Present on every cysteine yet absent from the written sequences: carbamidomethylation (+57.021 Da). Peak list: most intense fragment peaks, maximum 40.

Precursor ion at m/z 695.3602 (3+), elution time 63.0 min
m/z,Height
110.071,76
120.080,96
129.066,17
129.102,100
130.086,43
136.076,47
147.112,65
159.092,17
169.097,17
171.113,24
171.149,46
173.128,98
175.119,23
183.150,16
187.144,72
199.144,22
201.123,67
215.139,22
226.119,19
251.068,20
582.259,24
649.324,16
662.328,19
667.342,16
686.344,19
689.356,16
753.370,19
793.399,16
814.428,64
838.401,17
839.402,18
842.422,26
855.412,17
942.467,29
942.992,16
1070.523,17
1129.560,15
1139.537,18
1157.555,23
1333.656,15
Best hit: SLSLGGHVGFDSLPDQLVS(+27.99)K (confidence 35%)
Precursor neutral mass: 2083.059 Da
Fragment assignments:
  129.102 y1-H2O
  173.128 a2
  120.080 F immonium
  110.071 H immonium
  201.123 b2
  147.112 y1
  814.428 y7
  130.086 y1-NH3
  942.467 y18^2
  842.422 y16^2
  171.113 int(LG)
  1157.555 b12
  1139.537 b12-H2O
  1070.523 b11
  689.356 p-H2O^3
  667.342 y12^2
  1333.656 y12
  1129.560 y10

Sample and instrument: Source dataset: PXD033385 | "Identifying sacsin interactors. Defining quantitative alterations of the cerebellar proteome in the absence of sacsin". Species listed for the study: Homo sapiens and Mus musculus. Recorded for this sample: strain: C57BL/6; material: cerebellum; genotype: Sacs knockout; extract: whole tissue lysate (8 M urea); method: Orbitrap Exploris 480. Protease used: trypsin. The experiment used HCD for fragmentation.